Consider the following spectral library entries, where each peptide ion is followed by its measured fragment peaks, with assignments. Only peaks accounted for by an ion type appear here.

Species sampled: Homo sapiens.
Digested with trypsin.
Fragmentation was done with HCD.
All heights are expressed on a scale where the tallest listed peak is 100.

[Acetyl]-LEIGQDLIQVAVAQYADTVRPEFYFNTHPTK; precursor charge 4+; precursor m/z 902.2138
136.076 = 18 = Imm-Y
143.118 = 10 = int. IG-CO
147.113 = 16 = y1
171.113 = 26 = int. IG
199.108 = 10 = int. PT
200.103 = 14 = int. AQ
200.139 = 12 = int. QV-CO
228.134 = 11 = int. QV
229.118 = 7 = int. DL
235.119 = 9 = int. HP
242.150 = 20 = int. IQ
244.093 = 7 = int. QD
248.160 = 22 = y2
257.150 = 35 = a2
267.134 = 16 = b2-H2O
285.144 = 77 = b2
299.171 = 26 = int. IGQ
301.114 = 23 = int. GQD
327.203 = 11 = y3-H2O
345.213 = 100 = y3
357.177 = 8 = int. QDL
398.228 = 22 = b3
414.198 = 48 = int. IGQD
455.250 = 7 = b4
464.261 = 9 = y4-H2O
482.273 = 12 = y4
583.310 = 14 = b5
680.324 = 9 = b6-H2O
698.335 = 82 = b6
783.425 = 9 = a7
793.408 = 8 = b7-H2O
811.421 = 57 = b7
868.945 = 9 = y14++
869.441 = 12 = y14++ iso1
924.502 = 19 = b8
961.974 = 13 = y16++
1043.506 = 20 = y17++
1052.562 = 6 = b9
1099.018 = 8 = y18-NH3++
1107.532 = 12 = y18++
1134.546 = 8 = y19-NH3++
1143.052 = 23 = y19++
1143.556 = 39 = y19++ iso1
1192.589 = 17 = y20++
1193.086 = 29 = y20++ iso1
1228.106 = 26 = y21++
1277.636 = 15 = y22++
1341.668 = 12 = y23++
How sure: almost certain

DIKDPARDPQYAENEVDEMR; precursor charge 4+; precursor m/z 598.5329
136.077 = 31 = Imm-Y
175.121 = 10 = y1
201.089 = 5 = int. AE
201.125 = 20 = a2
226.084 = 9 = int. EN-H2O
226.119 = 4 = int. PQ
229.120 = 4 = b2
244.095 = 11 = int. EN
245.077 = 5 = int. DE
289.135 = 4 = y2-NH3
306.162 = 28 = y2
417.195 = 4 = y3-H2O
435.206 = 25 = y3
440.229 = 7 = int. DPAR
456.236 = 4 = b8++
472.244 = 15 = b4
550.234 = 100 = y4
568.794 = 31 = b10++
581.608 = 6 = b15+++
649.303 = 44 = y5
650.319 = 29 = b11++
665.340 = 7 = int. PARDPQ
685.846 = 16 = b12++
750.367 = 16 = b13++
778.347 = 10 = y6
807.387 = 13 = b14++
863.390 = 6 = b15-NH3++
871.913 = 10 = b15++
892.388 = 8 = y7
911.468 = 8 = b8
1021.432 = 5 = y8
1136.579 = 4 = b10
How sure: almost certain

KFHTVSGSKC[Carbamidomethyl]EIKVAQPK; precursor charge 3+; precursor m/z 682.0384
101.108 = 5 = a1
110.072 = 20 = Imm-H
129.102 = 100 = y1-H2O
147.113 = 10 = y1
226.155 = 20 = y2-H2O
239.114 = 10 = int. HT
244.166 = 81 = y2
258.160 = 5 = b2-H2O
276.171 = 16 = b2
285.134 = 16 = int. FH
290.081 = 5 = int. C[Carbamidomethyl]E
355.198 = 5 = y3-NH3
386.183 = 6 = int. FHT
395.219 = 11 = b3-H2O
413.230 = 20 = b3
443.262 = 11 = y4
486.767 = 7 = b9++
496.266 = 6 = b4-H2O
536.796 = 15 = y9++
542.329 = 24 = y5
566.784 = 6 = b10++
590.318 = 57 = y16+++
595.336 = 7 = b5-H2O
613.348 = 10 = b5
631.302 = 15 = b11++
639.340 = 23 = y17+++
670.425 = 23 = y6
672.870 = 11 = y12++
676.036 = 46 = p-H2O+++
678.839 = 5 = b12-H2O++
687.846 = 13 = b12++
716.385 = 35 = y13++
765.919 = 27 = y14++
783.510 = 15 = y7
801.427 = 5 = b14++
801.926 = 6 = b14++ iso1
807.934 = 6 = y15-NH3++
816.443 = 55 = y15++
836.940 = 7 = b15++
837.440 = 10 = b15++ iso1
844.437 = 7 = b8
875.968 = 5 = y16-H2O++
876.466 = 7 = y16-NH3++
884.973 = 40 = y16++
892.464 = 8 = b16-NH3++
900.977 = 24 = b16++
912.549 = 7 = y8
958.508 = 18 = y17++
972.523 = 8 = b9
1072.580 = 12 = y9
How sure: almost certain

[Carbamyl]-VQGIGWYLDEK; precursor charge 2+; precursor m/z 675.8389
101.071 = 60 = Imm-Q
115.087 = 56 = a1
129.102 = 39 = y1-H2O
130.086 = 22 = y1-NH3
136.076 = 33 = Imm-Y
143.081 = 43 = b1
147.113 = 37 = y1
159.092 = 32 = Imm-W
186.087 = 42 = int. QG
228.134 = 37 = int. GIG
244.108 = 29 = int. GW
254.113 = 11 = b2-NH3
258.145 = 30 = y2-H2O
271.140 = 52 = b2
276.155 = 46 = y2
299.172 = 11 = int. QGI
311.134 = 14 = b3-NH3
328.161 = 100 = b3
391.181 = 44 = y3
407.170 = 24 = int. GWY
504.266 = 40 = y4
595.796 = 22 = y10-H2O++
667.328 = 61 = y5
853.404 = 19 = y6
910.430 = 98 = y7
1023.505 = 16 = y8
1080.536 = 57 = y9
1191.562 = 15 = y10-NH3
How sure: almost certain